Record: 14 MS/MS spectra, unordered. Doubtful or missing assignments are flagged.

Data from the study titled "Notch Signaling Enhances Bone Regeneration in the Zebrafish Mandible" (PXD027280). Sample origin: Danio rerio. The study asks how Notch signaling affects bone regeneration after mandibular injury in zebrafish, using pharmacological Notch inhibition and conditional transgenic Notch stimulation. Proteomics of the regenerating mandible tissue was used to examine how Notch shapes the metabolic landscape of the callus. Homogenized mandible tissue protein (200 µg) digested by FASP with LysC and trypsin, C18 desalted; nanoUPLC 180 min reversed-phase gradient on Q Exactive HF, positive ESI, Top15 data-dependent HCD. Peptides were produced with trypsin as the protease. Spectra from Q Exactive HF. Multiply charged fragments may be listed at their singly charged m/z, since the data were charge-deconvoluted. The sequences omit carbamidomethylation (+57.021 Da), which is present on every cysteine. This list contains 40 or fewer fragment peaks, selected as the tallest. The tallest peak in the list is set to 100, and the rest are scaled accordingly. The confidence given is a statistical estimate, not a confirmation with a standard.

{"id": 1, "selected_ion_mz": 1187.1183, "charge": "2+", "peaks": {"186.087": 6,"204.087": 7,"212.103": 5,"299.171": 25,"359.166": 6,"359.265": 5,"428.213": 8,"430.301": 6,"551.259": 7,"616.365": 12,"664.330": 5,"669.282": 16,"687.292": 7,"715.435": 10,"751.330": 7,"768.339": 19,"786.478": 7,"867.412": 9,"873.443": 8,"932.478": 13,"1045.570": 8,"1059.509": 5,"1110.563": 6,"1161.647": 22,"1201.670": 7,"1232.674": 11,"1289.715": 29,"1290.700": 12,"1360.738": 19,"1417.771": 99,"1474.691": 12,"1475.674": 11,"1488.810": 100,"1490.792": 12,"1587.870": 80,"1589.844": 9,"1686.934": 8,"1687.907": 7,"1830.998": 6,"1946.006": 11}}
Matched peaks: 1488.810 y16; 1417.771 y15; 1587.870 y17; 1289.715 y13; 299.171 b3; 1161.647 y11; 768.339 b8-H2O; 1360.738 y14; 669.282 b7-H2O; 616.365 y6; 1232.674 y12; 1946.006 y21; 715.435 y7; 867.412 b9-H2O; 428.213 b4; 1686.934 y18; 687.292 b7; 786.478 y8; 1830.998 y20; 430.301 y4; 186.087 b2; 359.265 y3
Proposed peptides:
#1 NAIEDGSVVAGAGAFEVAVADALVK: very strong
Chemical formula: C104H169N27O36 | Protein: Chaperonin-containing TCP1, subunit 6A (zeta 1) (cct6a, Q7ZYX4) | Stretches of unproven order: N1-A2, G6-S7, F15-V17, A20-D21, L23-K25

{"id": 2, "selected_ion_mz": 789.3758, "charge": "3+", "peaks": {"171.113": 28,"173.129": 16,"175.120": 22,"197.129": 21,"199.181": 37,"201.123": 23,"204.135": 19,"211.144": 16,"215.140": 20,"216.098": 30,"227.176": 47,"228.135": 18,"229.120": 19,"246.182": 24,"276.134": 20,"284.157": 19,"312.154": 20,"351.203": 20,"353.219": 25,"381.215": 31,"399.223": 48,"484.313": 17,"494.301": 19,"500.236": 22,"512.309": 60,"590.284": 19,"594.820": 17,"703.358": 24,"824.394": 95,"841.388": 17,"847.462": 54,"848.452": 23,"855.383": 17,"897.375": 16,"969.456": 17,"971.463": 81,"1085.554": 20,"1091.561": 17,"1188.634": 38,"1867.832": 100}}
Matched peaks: 1867.832 y16; 824.394 y7; 971.463 y8; 171.113 b2; 351.203 y3; 204.135 y2; 841.388 y14^2
Proposed peptides:
#1 VANTLADDVDMHIFPFNDFGK: strong
Chemical formula: C107H156N26O33S | Protein: carnitine O-palmitoyltransferase (cpt1ab, A0A8M9PEG9) | Stretches of unproven order: V1-A2, N3-L5, A6-D7, D8-I13, P15-D18, G20-K21

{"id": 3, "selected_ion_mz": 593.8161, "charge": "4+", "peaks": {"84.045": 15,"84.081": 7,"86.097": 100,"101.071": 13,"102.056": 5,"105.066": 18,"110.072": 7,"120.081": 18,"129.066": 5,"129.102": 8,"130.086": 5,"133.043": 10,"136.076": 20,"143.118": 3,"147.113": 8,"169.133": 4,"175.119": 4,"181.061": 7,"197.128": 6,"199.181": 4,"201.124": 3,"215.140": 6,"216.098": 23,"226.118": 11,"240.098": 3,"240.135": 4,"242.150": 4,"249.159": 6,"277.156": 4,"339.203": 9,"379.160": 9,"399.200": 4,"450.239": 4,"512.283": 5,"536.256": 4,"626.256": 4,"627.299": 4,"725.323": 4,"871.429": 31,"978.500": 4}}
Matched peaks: 86.097 immonium L/I; 84.045 immonium E-H2O; 101.071 immonium Q; 339.203 int. LPQ; 147.113 y1; 129.102 y1-H2O; 110.072 immonium H; 84.081 immonium K-NH3; 215.140 a2; 130.086 y1-NH3; 102.056 a1; 978.500 y8; 450.239 b4-H2O; 536.256 y4; 399.200 y3
Proposed peptides:
#1 ELPQLIGSIINSESEILHHDK: weak

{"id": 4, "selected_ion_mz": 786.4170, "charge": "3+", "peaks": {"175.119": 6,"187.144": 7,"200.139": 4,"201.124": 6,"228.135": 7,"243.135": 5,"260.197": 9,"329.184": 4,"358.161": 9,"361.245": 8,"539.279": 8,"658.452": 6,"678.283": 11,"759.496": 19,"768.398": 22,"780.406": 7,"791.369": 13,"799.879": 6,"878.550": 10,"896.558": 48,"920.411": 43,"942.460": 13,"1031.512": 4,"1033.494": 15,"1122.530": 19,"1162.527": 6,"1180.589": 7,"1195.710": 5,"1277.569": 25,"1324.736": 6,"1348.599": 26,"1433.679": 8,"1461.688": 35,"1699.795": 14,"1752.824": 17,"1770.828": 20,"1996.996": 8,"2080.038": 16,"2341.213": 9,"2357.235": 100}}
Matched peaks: 2357.235 precursor; 896.558 y8; 920.411 b7; 1461.688 b12; 1348.599 b11; 1277.569 b10; 1770.828 b15; 759.496 y7; 1752.824 b15-H2O; 2080.038 b18-H2O; 1033.494 b8; 1699.795 b14; 942.460 b16^2; 791.369 b6; 678.283 b5; 878.550 y8-H2O; 358.161 int. EDL; 260.197 y2; 1996.996 b17; 361.245 y3; 780.406 precursor-H2O^3; 1162.527 b9; 1324.736 y12; 799.879 b13^2; 658.452 y6; 1195.710 y11; 243.135 int. LE
Proposed peptides:
#1 RYNEDLELEDAIHTAILTLK: very strong
Chemical formula: C104H169N27O35 | Stretches of unproven order: R1-D5, L19-K20

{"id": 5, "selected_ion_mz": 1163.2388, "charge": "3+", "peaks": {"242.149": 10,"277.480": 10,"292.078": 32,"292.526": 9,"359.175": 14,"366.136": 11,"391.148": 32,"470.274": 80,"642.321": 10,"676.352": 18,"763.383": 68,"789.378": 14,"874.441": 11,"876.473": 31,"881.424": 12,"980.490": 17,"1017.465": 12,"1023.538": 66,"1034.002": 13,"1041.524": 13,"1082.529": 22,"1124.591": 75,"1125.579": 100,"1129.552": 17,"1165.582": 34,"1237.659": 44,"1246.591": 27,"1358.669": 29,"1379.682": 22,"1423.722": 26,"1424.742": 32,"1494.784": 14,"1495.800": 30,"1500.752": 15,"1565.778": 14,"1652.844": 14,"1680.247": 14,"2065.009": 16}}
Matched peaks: 1124.591 y10; 763.383 y7; 1023.538 y9; 1237.659 y11; 876.473 y8; 1358.669 b12; 1423.722 y12; 1082.529 b10; 676.352 y6; 1494.784 y13; 1652.844 y15
Proposed peptides:
#1 SVQNDPDRGIYLSDQFSAAWLTFISTADLEK: strong
Chemical formula: C156H235N39O52 | Stretches of unproven order: S1-I10, Y11-L12, S13-F16, S17-A18, T26-K31

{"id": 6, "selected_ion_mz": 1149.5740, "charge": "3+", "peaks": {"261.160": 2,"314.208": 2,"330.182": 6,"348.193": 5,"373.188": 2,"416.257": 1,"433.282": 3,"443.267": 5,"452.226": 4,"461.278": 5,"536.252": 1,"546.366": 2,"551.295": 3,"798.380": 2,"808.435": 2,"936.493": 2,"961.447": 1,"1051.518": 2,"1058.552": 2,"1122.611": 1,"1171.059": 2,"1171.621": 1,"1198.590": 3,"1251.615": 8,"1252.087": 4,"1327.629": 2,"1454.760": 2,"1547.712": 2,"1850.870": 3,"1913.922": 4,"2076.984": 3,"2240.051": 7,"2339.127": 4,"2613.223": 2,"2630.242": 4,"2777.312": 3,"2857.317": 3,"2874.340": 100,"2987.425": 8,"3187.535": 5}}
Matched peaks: 1251.615 y22^2; 452.226 y3; 1198.590 y10; 551.295 y4; 1327.629 y11; 1547.712 y13; 1051.518 y9; 808.435 y7; 936.493 y8; 1058.552 b10; 1454.760 b14-H2O
Proposed peptides:
#1 KPPTFTDASIIATELLNSGYEFDQGSIVYNR: strong
Chemical formula: C155H236N38O51 | Protein: ATP synthase subunit gamma (atp5f1c, A0A8M1P526) | Stretches of unproven order: K1-S9, I11-S18, G19-Y20, G25-I27, Y29-R31

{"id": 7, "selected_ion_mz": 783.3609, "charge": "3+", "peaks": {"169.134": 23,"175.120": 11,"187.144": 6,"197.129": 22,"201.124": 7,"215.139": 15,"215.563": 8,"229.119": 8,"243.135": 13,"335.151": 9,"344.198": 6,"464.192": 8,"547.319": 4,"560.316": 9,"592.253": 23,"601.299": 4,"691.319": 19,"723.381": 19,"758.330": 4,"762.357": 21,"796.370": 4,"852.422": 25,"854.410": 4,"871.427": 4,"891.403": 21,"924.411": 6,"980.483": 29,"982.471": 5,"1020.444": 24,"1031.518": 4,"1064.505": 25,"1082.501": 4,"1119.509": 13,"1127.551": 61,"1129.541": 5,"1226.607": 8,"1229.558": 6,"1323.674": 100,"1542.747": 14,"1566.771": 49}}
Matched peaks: 1020.444 y8; 592.253 y4; 891.403 y7; 762.357 y6; 691.319 y5; 215.139 a2; 243.135 b2; 1119.509 y9; 175.120 y1; 335.151 y2; 464.192 y3; 1229.558 b11; 758.330 b7; 1082.501 b10-H2O; 871.427 b8
Proposed peptides:
#1 LEGDNTQLQTEVEEAVQECR: very strong
Chemical formula: C94H154N28O40S | Stretches of unproven order: L1-E2, G3-Q7, Q9-E11

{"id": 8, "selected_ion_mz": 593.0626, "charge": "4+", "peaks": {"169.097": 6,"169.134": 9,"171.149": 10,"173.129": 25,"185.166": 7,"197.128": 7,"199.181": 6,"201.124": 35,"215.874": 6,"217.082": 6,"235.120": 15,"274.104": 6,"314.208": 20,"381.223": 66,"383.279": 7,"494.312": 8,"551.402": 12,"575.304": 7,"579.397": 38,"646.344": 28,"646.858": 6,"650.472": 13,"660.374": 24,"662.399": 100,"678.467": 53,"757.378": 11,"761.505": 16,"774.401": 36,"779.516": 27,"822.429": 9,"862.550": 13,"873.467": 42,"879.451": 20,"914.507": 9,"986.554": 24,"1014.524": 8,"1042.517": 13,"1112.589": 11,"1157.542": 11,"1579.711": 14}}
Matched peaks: 662.399 y6; 381.223 y3; 678.467 b6; 579.397 b5; 774.401 b15^2; 201.124 int. VT; 779.516 b7; 173.129 int. VT-CO; 879.451 y8; 761.505 b7-H2O; 235.120 int. PH; 650.472 a6; 1042.517 y9; 862.550 b8-H2O; 551.402 a5; 1157.542 y10; 822.429 y7; 169.134 int. PV-CO; 494.312 y4; 197.128 int. PV; 383.279 b3; 169.097 int. PA; 199.181 a2; 274.104 int. SAD
Proposed peptides:
#1 LIRPVVTTSSSADYGCPALPHK: very strong
Chemical formula: C104H169N29O32S | Protein: Alpha-aminoadipic semialdehyde synthase, mitochondrial isoform X1 (aass, A0AC58IVD6) | Stretches of unproven order: L1-R3, P4-V5, T8-A12, P17-A18, P20-K22

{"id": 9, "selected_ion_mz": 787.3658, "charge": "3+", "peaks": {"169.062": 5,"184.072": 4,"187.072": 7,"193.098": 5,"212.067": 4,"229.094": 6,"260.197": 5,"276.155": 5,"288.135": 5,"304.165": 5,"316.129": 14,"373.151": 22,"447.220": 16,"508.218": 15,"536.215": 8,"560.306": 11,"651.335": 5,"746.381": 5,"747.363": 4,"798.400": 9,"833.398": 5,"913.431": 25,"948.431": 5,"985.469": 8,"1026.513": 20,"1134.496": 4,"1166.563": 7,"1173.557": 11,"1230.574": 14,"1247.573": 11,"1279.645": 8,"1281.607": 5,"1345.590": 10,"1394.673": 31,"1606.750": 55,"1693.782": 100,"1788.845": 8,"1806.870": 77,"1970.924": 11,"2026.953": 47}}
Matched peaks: 1693.782 y14; 1806.870 y15; 1606.750 y13; 2026.953 y17; 1394.673 y11; 373.151 b4-H2O; 447.220 y4; 316.129 b3-H2O; 560.306 y5; 536.215 b5-H2O; 1279.645 y10; 1788.845 y15-H2O; 985.469 y16^2; 187.072 b2; 746.381 y6; 948.431 b16-H2O^2; 276.155 y2; 169.062 b2-H2O
Proposed peptides:
#1 EGFGYLSPDDRTEFWLGNEK: very strong
Chemical formula: C107H150N26O35 | Protein: Fgg protein (fgg, Q7ZVG7) | Stretches of unproven order: E1-G2, P8-D9, R11-F14, G17-N18, E19-K20

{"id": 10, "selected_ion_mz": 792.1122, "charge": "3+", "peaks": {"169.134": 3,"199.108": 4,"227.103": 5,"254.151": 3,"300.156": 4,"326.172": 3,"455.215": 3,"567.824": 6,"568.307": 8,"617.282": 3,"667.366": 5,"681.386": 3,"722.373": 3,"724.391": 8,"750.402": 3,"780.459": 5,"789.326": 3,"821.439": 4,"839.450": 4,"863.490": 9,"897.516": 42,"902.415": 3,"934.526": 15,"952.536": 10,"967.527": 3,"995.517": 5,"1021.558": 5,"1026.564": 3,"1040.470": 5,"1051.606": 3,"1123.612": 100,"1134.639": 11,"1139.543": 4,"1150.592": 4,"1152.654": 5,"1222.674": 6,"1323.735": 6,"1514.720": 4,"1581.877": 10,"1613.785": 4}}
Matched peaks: 1123.612 y10; 897.516 y8; 934.526 b9-H2O; 1134.639 b11-H2O; 952.536 b9; 863.490 b8-H2O; 568.307 b5; 1323.735 y12; 1222.674 y11; 227.103 int. PE; 780.459 b7; 667.366 int. PVEEIV; 1152.654 b11; 199.108 int. PE-CO; 1026.564 y9; 681.386 b6; 1051.606 b10; 326.172 int. PVE; 455.215 int. PVEE
Proposed peptides:
#1 IPVEEIVTAVTVPEPIERPSAK: strong
Chemical formula: C107H180N26O34 | Protein: Titin isoform X1 (ttn.2, A0AC58GHF7) | Stretches of unproven order: I1-E5, T8-A9, P15-K22

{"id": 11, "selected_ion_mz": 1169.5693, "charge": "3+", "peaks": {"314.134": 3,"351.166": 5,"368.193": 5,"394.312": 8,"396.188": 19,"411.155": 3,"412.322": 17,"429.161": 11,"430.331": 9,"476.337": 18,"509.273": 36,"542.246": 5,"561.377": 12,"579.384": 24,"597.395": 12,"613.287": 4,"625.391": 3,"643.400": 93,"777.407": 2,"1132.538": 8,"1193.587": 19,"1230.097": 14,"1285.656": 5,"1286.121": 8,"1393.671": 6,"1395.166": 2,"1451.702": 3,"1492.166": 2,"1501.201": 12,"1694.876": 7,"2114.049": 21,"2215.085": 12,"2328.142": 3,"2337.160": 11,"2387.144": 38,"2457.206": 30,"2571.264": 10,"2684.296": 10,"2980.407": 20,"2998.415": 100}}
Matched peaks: 2998.415 y27; 509.273 b5; 2457.206 y22; 2114.049 y18; 2980.407 y27-H2O; 396.188 b4; 1193.587 y21^2; 2215.085 y19; 429.161 int. PDTD; 1132.538 y9; 1393.671 b14; 368.193 a4; 1285.656 y23^2; 542.246 int. PDTDL; 613.287 int. PDTDLA; 314.134 int. PDT
Proposed peptides:
#1 (pyro)-QLGNLPDTDLAGNTPLELTAEIDEEEGPRPYR: strong
Chemical formula: C151H236N40O56 | Protein: Leucine-rich repeat-containing 17 (lrrc17, F1R0N0) | Stretches of unproven order: Q1-N4, P6-D9, G12-N13, P15-D23, E24-R32

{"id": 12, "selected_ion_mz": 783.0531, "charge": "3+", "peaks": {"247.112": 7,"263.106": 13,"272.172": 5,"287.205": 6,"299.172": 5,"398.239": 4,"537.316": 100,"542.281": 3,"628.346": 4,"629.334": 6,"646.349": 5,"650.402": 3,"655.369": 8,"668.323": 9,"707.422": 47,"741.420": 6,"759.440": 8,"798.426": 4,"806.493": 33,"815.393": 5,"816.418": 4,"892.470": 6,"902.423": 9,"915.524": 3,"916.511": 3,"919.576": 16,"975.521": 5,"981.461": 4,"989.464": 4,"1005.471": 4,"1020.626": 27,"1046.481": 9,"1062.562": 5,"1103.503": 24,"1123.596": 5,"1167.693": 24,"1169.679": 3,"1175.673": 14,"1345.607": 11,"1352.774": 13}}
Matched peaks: 1103.503 y11; 1345.607 y14; 902.423 y8; 1046.481 y10; 668.323 y6; 629.334 b6-H2O; 815.393 y7; 989.464 y9
Proposed peptides:
#1 AYPTTLELIGGQGGSSFSFTGEK: strong
Chemical formula: C105H159N25O36 | Protein: Jacalin 4 (jac4, E9QIV8) | Stretches of unproven order: A1-I9, G10-Q12, S18-K23

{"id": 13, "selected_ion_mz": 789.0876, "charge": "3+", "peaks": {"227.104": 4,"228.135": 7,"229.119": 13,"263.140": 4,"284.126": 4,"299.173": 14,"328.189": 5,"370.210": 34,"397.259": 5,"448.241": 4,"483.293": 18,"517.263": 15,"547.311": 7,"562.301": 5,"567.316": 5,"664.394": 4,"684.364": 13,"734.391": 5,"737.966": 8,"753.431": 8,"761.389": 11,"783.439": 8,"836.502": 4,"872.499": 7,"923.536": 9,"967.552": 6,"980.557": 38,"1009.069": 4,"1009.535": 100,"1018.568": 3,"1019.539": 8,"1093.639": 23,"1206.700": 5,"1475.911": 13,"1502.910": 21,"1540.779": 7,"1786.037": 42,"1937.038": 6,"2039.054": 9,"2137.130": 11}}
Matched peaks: 517.263 y5; 229.119 b2; 2137.130 y20; 761.389 y7; 1019.539 y19^2; 1937.038 y18; 328.189 b3
Proposed peptides:
#1 DIVTSNGVIHLIDQVLMPDSAK: weak

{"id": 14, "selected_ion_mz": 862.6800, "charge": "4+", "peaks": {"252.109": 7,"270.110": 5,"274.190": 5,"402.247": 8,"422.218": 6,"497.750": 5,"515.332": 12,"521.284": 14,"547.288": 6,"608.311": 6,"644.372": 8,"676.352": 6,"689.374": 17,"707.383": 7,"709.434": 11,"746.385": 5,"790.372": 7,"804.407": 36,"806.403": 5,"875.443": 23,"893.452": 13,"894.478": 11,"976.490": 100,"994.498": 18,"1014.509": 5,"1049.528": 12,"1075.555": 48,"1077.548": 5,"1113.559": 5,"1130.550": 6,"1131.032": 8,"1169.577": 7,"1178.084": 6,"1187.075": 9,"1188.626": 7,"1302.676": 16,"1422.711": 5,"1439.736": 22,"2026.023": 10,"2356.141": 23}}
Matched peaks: 976.490 y8; 1075.555 y9; 804.407 y6; 2356.141 b21-NH3; 875.443 y7; 1439.736 y12; 994.498 b10; 689.374 b7-H2O; 1302.676 y11; 521.284 b5; 893.452 b9; 515.332 y4; 2026.023 y16; 1187.075 b21^2; 644.372 y5; 402.247 y3; 1188.626 y10; 252.109 b2; 1169.577 y19-NH3^2; 707.383 b7; 608.311 b6; 1130.550 b20^2; 1178.084 y19^2; 547.288 b11^2; 422.218 b4; 1113.559 y18^2; 274.190 y2; 746.385 b8-H2O; 497.750 b10^2; 1422.711 b14
Proposed peptides:
#1 NHGLVSVGETVEEAFYYIHNLVTACEIQVR: very strong
Chemical formula: C153H235N41O48S | Protein: Alpha-adducin (add1, A0A8M9PQG8) | Stretches of unproven order: N1-H2, G3-L4, G8-E9, E13-A14, F15-I18, V29-R30